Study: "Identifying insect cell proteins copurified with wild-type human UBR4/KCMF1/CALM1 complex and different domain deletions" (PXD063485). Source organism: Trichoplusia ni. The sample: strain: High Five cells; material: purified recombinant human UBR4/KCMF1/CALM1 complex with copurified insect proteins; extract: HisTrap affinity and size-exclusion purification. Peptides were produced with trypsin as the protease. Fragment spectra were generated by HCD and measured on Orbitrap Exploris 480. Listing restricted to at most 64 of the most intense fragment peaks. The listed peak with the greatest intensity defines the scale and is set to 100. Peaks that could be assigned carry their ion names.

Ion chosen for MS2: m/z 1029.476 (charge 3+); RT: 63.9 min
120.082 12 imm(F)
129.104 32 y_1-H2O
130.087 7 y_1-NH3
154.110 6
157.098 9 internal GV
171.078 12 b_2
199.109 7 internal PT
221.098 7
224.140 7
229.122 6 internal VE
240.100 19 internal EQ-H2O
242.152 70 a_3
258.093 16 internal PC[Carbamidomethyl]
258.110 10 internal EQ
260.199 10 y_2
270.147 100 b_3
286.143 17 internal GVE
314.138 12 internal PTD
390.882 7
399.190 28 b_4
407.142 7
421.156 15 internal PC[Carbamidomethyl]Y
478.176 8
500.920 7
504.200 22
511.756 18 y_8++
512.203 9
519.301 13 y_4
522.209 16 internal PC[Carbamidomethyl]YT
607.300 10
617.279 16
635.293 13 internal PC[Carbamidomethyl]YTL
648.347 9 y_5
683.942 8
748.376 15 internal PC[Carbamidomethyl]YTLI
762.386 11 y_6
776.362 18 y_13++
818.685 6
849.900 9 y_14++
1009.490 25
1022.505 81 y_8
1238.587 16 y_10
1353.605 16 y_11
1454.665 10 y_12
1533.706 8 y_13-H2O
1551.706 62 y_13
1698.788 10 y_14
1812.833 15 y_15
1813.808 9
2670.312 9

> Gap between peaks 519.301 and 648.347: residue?
Gap 129.046: glutamate (E), residue mass 129.043.

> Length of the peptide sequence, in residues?
26 amino acid residues.

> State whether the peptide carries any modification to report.
Yes, it has acetylation on the N-terminus and carbamidomethylation on C7.

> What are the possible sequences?
[Acetyl]-AGVEQPC[Carbamidomethyl]YTLINFPTDSEPYNEMQLK, confident

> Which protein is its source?
Coatomer subunit beta (LOC113506395, A0A7E5WW29), residues 2 to 27; the same sequence is also encoded elsewhere (other genes: 1).

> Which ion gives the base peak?
Ion: b_3. m/z: 270.147. Corresponds to the first 3 residues (AGV), charge 1+.

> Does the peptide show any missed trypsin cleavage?
Missed sites: 0.